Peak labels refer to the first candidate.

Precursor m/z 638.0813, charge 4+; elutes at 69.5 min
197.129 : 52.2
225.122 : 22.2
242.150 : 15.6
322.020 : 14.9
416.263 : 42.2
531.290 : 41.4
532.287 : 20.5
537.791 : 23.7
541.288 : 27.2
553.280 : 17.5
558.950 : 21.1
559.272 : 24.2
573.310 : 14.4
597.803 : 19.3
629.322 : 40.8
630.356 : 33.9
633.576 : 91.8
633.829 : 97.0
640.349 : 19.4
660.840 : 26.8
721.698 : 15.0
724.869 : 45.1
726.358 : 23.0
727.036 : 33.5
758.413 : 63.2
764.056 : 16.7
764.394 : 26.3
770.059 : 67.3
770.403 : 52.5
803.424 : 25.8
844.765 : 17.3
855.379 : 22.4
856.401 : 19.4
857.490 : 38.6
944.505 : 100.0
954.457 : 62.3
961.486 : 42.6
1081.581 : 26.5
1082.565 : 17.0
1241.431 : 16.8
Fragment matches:
- y3 +QLR, 416.263
- y4 +D, 531.290
- y5 +V, 630.356
- y6 +Q, 758.413
- y7 +V, 857.490
- y8 +S, 944.505
- y9 +H, 1081.581
- y9++, 541.288
- y18+++, 727.036
- y19+++ +E, 770.059
- b2 +QL, 242.150
- y9-H2O++, 532.287
- y11-NH3++, 660.840
- y12-NH3++, 724.869
- b2-NH3, 225.122
- b7-NH3, 855.379
- b8-NH3, 954.457
- b10-H2O++, 597.803
- b12-NH3++, 726.358
- p-H2O++++, 633.576
- p-NH3++++, 633.829
Possible peptides:
1. QLESEREVLQQQHSVQVDQLR [high, 90%]
Mods: none
Molecular formula: C106H177N35O38
Monoisotopic mass: 2548.2994 Da
Explained intensity: 66%
Bonds covered: 9 of 20
Protein's organism: Mus musculus
Stretches of unproven order: Q1-L2, S4-Q12, Q19-R21

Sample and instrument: This one is from Mus musculus. Protein cleavage by trypsin. Instrument: Orbitrap Exploris 480; fragmentation: HCD.